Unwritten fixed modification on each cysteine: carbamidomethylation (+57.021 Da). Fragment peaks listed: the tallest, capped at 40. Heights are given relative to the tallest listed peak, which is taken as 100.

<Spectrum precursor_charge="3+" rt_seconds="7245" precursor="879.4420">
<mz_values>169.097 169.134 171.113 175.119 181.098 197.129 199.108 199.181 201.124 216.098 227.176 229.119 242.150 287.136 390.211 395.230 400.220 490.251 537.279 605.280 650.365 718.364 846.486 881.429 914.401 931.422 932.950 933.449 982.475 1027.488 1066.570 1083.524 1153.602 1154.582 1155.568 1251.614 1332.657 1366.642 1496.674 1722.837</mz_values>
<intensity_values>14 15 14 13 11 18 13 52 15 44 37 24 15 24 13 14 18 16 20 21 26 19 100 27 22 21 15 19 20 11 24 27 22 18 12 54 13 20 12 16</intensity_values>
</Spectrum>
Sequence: NTALMEDGVILIDPATTYIDDEVK (0.99)
Theoretical neutral mass: 2635.2939 Da; Precursor error: +3.9 ppm; Matched intensity: 38%; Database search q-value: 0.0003; Species: Fusobacterium nucleatum; Neutral mass: 2635.304 Da; Stretches of unproven order: N1-T2, M5-V9, P14-A15, D21-K24
Fragment matches:
b2 216.098
b3 287.136
b4 400.220
y4 490.251
y5 605.280
y6 718.364
y7 881.429
b9-NH3 914.401
b9 931.422
y8 982.475
b10-NH3 1027.488
y9 1083.524
y11 1251.614
y12 1366.642

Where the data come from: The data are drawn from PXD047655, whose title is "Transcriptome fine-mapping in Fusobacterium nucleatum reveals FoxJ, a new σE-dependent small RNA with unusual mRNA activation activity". The sample was prepared from Fusobacterium nucleatum subsp. nucleatum ATCC 23726. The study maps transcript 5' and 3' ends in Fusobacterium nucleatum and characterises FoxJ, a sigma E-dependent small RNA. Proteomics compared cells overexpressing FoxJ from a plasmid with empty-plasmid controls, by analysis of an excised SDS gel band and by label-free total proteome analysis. Sample conditions: strain: ATCC 23726; material: cells; genome: NZ_CP028109.1. Proteolysis: trypsin. Instrument: Orbitrap Fusion (fragmentation by HCD).